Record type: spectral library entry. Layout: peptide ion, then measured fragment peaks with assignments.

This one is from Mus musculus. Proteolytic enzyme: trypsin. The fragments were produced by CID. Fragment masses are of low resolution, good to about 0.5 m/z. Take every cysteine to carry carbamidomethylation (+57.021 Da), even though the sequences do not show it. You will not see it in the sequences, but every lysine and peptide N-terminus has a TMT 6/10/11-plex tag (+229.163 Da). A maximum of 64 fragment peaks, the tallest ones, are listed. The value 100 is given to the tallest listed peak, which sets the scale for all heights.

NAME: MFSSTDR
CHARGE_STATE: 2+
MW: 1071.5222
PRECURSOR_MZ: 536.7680
# M/Z|Relative|Ion
158.11|2|
175.14|15|y1
230.14|5|
273.04|2|y2-NH3
333.29|3|a1
361.18|6|b1
374.01|3|
376.16|2|
377.18|1|
378.22|1|
408.29|2|
478.02|1|
480.20|1|
484.46|1|
490.46|3|
494.47|16|
501.54|7|
504.07|4|
505.02|2|
505.73|3|
508.13|6|b2
509.47|2|
510.44|6|
511.64|2|
512.75|3|
513.83|2|
514.60|8|
515.75|100|
516.92|4|
518.60|5|
521.27|5|
522.01|5|
523.81|2|
525.09|5|
527.88|25|precursor-H2O 2+
530.68|7|
532.13|1|
565.03|5|
589.14|1|
595.32|6|b3
596.45|2|b3 M+1
612.18|3|
616.92|2|
637.60|1|
664.17|2|b4-H2O
682.14|8|b4
700.28|1|
712.27|14|y6
714.44|1|
725.34|3|
726.22|2|
727.08|4|
739.23|2|
765.08|2|
783.20|5|b5
843.21|5|
880.13|2|
898.38|68|b6
914.12|3|
915.15|8|
916.12|7|
917.29|7|
918.20|5|
919.32|2|
//
ID confidence: very high

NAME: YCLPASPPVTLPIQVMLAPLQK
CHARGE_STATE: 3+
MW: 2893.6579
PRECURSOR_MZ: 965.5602
# M/Z|Relative|Ion
376.27|2|y1
553.14|2|
569.15|1|
666.18|9|b3
667.25|2|b3 M+1
682.25|4|
705.93|5|b11-H2O 2+
713.48|6|
714.28|100|y4
715.26|37|y4 M+1
716.20|4|
717.04|1|
733.93|4|y11 2+
753.31|5|
754.23|1|
784.38|1|
785.36|30|y5
786.40|10|y5 M+1
787.37|1|
797.11|1|
834.19|3|b5
835.20|2|b5 M+1
859.62|2|
884.32|2|
898.38|6|y6
899.42|4|y6 M+1
902.55|1|
908.53|1|
921.34|12|b6
922.34|4|b6 M+1
933.76|42|b15 2+
937.87|2|
939.55|2|
944.77|4|
950.43|2|
951.35|2|
987.60|2|y16 2+
999.29|36|b16 2+
1029.44|5|y7
1030.44|3|y7 M+1
1040.03|1|
1046.33|2|
1055.89|76|b17 2+
1057.59|4|y18-H2O 2+
1081.83|2|
1082.63|1|
1091.13|90|b18 2+
1091.98|70|
1102.33|1|
1189.47|1|
1190.53|2|
1260.59|7|b21 2+
1261.75|3|
1265.74|1|
1315.68|2|
1347.59|1|
1428.60|12|b11
1429.57|10|b11 M+1
1430.71|3|
1466.69|2|
1467.63|2|
1468.43|2|
1515.73|1|
1516.70|3|
//
ID confidence: very high

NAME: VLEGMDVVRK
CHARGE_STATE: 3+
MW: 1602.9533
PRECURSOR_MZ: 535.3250
# M/Z|Relative|Ion
230.20|15|
301.32|3|
307.81|3|
329.26|6|b1
363.55|5|
365.74|100|y4 2+
372.82|4|
376.21|17|y1
377.20|3|y1 M+1
414.60|4|
421.58|6|
431.14|3|
435.01|3|
439.03|3|
442.21|5|b2
473.06|2|
474.74|2|
480.70|2|
482.22|2|
489.20|6|
491.02|5|
491.79|3|
494.28|2|
499.83|7|
500.65|4|
503.14|3|
508.83|7|
513.90|5|
514.54|3|
515.32|12|y2-NH3
517.43|56|y7 2+
520.33|7|
521.25|3|
523.53|3|
524.20|4|
526.11|3|
529.17|15|precursor-H2O 3+
543.34|2|a3
550.71|19|
560.77|3|
571.21|16|b3
572.26|3|b3 M+1
573.12|2|
581.78|6|y8 2+
588.28|15|
614.09|8|
614.86|11|b9 2+
622.12|3|
623.89|29|
628.29|3|b4
631.85|3|
638.37|26|y9 2+
687.90|11|
715.29|2|
716.42|4|
723.61|52|
725.02|53|
759.06|2|
775.68|5|
776.33|2|
825.72|3|
874.20|39|b6
875.37|11|b6 M+1
973.73|2|
//
ID confidence: very high

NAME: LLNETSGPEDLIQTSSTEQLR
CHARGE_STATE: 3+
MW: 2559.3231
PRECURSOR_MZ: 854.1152
# M/Z|Relative|Ion
416.16|13|y3
442.48|17|
492.09|26|
545.27|8|y4
635.21|10|
643.16|10|b10 2+
646.31|11|y5
694.39|9|
695.41|15|
698.07|12|
699.86|26|b11 2+
700.73|14|
731.04|10|
733.11|13|
734.05|10|
738.44|20|
756.32|40|b12 2+
758.00|10|
764.69|12|
790.28|22|
810.78|12|
812.39|8|b13-NH3 2+
818.41|17|
819.96|18|
821.77|15|
823.08|16|
827.46|18|
828.45|17|
832.51|18|
835.24|9|
836.48|24|
837.89|54|y15 2+
838.49|18|
842.12|100|
843.13|24|
861.73|12|
871.13|65|b14 2+
896.37|14|
905.36|41|b15-H2O 2+
910.97|10|
914.82|8|b15 2+
915.94|18|
921.41|17|y8
940.11|14|
942.85|8|
949.25|14|
970.99|9|
973.12|14|
982.13|7|
985.27|8|
990.60|13|
999.65|30|b17-H2O 2+
1009.76|8|
1031.17|10|
1049.46|20|y9
1050.45|12|y9 M+1
1065.61|9|
1076.58|8|
1136.84|8|b19 2+
1184.91|13|
1194.07|43|b20 2+
1350.71|9|
1511.39|9|
1512.62|13|
//
ID confidence: very high